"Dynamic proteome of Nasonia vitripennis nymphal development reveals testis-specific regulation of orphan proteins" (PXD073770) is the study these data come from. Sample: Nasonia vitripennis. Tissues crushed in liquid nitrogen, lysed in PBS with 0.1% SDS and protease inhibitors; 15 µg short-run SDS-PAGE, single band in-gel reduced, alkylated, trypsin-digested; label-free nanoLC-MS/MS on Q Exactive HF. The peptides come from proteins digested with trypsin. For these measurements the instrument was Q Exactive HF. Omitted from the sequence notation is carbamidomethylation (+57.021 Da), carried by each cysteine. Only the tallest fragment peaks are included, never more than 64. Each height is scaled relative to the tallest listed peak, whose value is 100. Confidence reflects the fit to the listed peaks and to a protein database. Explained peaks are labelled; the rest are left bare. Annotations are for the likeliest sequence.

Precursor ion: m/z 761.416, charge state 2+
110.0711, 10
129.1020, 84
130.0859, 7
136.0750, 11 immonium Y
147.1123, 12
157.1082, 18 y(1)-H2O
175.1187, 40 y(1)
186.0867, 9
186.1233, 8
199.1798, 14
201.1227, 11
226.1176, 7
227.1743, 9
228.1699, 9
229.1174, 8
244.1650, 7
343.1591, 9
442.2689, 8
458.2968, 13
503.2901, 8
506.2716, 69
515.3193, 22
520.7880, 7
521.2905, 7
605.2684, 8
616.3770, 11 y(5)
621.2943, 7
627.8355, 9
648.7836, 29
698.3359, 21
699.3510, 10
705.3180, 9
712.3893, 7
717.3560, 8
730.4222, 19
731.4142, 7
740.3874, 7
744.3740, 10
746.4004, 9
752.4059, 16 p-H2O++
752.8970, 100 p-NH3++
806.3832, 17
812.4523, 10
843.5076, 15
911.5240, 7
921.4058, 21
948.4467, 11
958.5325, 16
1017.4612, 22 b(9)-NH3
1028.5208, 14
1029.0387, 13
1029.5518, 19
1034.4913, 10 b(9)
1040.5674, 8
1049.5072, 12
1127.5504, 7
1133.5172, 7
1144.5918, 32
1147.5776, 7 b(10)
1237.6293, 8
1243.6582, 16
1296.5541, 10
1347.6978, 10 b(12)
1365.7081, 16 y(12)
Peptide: RQYSANVSQLSLR [90%]
PTMs: none | Formula: C64H108N22O21 | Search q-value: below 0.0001 | Observed mass: 1520.817 Da